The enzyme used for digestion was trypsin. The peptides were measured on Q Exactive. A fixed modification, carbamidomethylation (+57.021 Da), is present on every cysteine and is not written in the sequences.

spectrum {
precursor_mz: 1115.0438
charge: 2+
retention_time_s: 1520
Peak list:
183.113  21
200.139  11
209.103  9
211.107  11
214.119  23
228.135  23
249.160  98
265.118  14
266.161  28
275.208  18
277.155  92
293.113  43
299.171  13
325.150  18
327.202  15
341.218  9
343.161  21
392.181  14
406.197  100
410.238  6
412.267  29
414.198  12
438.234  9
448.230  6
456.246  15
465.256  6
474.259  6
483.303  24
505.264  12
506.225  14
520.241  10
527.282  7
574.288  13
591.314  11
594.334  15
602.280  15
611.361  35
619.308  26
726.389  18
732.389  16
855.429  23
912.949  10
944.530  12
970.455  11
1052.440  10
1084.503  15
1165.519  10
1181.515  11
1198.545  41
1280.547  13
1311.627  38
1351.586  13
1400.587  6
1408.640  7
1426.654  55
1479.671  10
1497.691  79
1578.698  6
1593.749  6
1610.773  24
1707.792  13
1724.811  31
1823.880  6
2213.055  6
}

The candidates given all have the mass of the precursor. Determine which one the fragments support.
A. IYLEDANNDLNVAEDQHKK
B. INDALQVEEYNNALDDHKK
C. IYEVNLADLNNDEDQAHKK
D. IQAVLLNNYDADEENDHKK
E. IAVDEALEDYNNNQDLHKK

Final answer: C, IYEVNLADLNNDEDQAHKK.

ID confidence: 99%
Assigned peaks:
- y2, 275.208
- y3, 412.267
- y4, 483.303
- y5, 611.361
- y6, 726.389
- y7, 855.429
- y8, 970.455
- y9, 1084.503
- y10, 1198.545
- y11, 1311.627
- y12, 1426.654
- y13, 1497.691
- y14, 1610.773
- y15, 1724.811
- y16, 1823.880
- b2, 277.155
- b3, 406.197
- b4, 505.264
- b5, 619.308
- b6, 732.389
- y5-NH3, 594.334
- y10-NH3, 1181.515
- y12-H2O, 1408.640
- y13-H2O, 1479.671
- y14-NH3, 1593.749
- y15-NH3, 1707.792
- b5-NH3, 602.280
- a2, 249.160
- a5, 591.314
- internal-NL-CO, 200.139
- internal-AH, 209.103
- internal-VN, 214.119
- internal-NL, 228.135
- internal-YE-CO, 265.118
- internal-HK, 266.161
- internal-YE, 293.113
- internal-NLA, 299.171
- internal-EVN-H2O, 325.150
- internal-VNL, 327.202
- internal-EVN, 343.161
- internal-YEV, 392.181
- internal-NLAD, 414.198
- internal-EVNL, 456.246
- internal-QAHK, 465.256
- internal-YEVN, 506.225